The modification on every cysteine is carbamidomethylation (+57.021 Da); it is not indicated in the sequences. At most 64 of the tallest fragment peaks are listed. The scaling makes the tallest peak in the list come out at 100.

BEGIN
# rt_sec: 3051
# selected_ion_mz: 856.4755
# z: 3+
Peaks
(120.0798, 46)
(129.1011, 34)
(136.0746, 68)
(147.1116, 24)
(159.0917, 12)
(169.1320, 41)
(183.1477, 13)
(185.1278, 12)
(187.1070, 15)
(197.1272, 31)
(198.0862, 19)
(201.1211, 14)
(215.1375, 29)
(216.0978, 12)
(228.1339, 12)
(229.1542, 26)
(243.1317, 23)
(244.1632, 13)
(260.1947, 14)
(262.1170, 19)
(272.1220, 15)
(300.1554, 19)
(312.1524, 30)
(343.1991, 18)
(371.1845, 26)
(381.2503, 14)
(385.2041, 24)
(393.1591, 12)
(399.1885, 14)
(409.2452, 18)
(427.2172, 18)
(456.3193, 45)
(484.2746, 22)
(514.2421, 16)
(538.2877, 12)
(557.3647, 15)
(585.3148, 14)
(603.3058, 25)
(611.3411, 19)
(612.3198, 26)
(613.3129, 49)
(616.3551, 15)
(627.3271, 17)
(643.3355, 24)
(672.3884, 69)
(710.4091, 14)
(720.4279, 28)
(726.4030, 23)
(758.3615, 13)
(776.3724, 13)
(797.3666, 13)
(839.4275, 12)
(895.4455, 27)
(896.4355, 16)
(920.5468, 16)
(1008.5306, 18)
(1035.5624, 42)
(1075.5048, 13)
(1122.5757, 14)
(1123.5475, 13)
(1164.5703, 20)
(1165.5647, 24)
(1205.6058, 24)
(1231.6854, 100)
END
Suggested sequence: (-17.03)-QAIIEKNDINTLPVDSIYTPVLK - 0.99
Modified residues: cyclisation to pyroglutamate on the N-terminus | Chemical formula: C117H191N27O37 | Monoisotopic mass: 2566.3894 Da | Error: +5.9 ppm | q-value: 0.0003 | Measured neutral mass: 2566.405 Da | Residues the ladder does not order: Q1-I4, K6-D8, P13-V14, S16-I17, P20-V21
Fragment matches: y1+ = 147.1116 | y2+ = 260.1947 | y4+ = 456.3193 | y5+ = 557.3647 | y6+ = 720.4279 | y8+ = 920.5468 | y9+ = 1035.5624 | y11+ = 1231.6854 | y11++ = 616.3551 | b4+ = 409.2452 | b5+ = 538.2877 | b8+ = 895.4455 | b9+ = 1008.5306 | b10+ = 1122.5757 | b11++ = 612.3198 | y1-H2O+ = 129.1011 | b11-H2O+ = 1205.6058 | b11-H2O++ = 603.3058 | a4+ = 381.2503 | int(PVD) = 312.1524 | int(PVDS) = 399.1885 | imm. Y = 136.0746

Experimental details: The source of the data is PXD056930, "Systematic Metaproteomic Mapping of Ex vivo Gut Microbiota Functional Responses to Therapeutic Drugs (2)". Experimental condition: organism: human gut metagenome; material: feces (ex vivo cultured gut microbiota). Digestion enzyme: trypsin. The fragmentation method was HCD, and the measurements were made on Orbitrap Exploris 480.